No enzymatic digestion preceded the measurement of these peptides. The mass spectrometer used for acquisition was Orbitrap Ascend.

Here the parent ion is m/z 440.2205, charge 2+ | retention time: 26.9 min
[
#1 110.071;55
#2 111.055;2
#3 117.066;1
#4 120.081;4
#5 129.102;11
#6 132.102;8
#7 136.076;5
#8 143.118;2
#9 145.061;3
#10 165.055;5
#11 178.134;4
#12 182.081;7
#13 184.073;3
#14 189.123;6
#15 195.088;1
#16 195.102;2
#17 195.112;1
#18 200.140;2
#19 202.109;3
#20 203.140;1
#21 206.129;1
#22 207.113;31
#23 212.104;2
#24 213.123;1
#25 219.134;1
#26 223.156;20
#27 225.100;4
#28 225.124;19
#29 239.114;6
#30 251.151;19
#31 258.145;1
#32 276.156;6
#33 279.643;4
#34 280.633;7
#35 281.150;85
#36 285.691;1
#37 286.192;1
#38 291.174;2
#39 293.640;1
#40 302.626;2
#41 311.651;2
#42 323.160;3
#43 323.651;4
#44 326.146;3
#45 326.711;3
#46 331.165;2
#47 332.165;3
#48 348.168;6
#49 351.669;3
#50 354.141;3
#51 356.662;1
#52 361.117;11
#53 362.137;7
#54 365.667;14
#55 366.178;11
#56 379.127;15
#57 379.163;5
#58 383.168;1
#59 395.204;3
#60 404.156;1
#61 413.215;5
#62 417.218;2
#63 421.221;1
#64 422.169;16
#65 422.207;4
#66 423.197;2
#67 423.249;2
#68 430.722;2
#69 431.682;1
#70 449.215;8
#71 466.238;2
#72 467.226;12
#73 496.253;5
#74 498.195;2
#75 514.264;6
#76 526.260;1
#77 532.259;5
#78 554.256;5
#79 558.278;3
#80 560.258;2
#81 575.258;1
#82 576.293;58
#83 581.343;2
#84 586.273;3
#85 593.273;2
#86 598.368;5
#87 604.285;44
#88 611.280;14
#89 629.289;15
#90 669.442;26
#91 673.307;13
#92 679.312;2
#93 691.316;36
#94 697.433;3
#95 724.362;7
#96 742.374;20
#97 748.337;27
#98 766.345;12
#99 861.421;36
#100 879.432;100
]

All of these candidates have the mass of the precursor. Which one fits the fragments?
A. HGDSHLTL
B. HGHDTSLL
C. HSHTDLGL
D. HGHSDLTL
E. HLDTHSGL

(E)
b and y ions with a match: 4 for A, 4 for B, 6 for C, 4 for D and 14 for E.

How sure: 0.99
Peaks accounted for: 110.07 -> imm H | 117.07 -> internal SG-CO | 132.10 -> y1 | 145.06 -> internal SG | 189.12 -> y2 | 207.11 -> y4++ | 223.16 -> a2 | 225.10 -> internal HS | 239.11 -> internal TH | 251.15 -> b2 | 258.15 -> y3-H2O | 276.16 -> y3 | 293.64 -> b5-H2O++ | 326.15 -> internal THS | 348.17 -> b3-H2O | 354.14 -> internal DTH | 365.67 -> b7-H2O++ | 366.18 -> b3 | 383.17 -> internal THSG | 395.20 -> y4-H2O | 413.22 -> y4 | 449.22 -> b4-H2O | 467.23 -> b4 | 496.25 -> y5-H2O | 514.26 -> y5 | 576.29 -> a5 | 586.27 -> b5-H2O | 604.29 -> b5 | 611.28 -> y6-H2O | 629.29 -> y6 | 673.31 -> b6-H2O | 691.32 -> b6 | 724.36 -> y7-H2O | 742.37 -> y7 | 748.34 -> b7 | 879.43 -> prec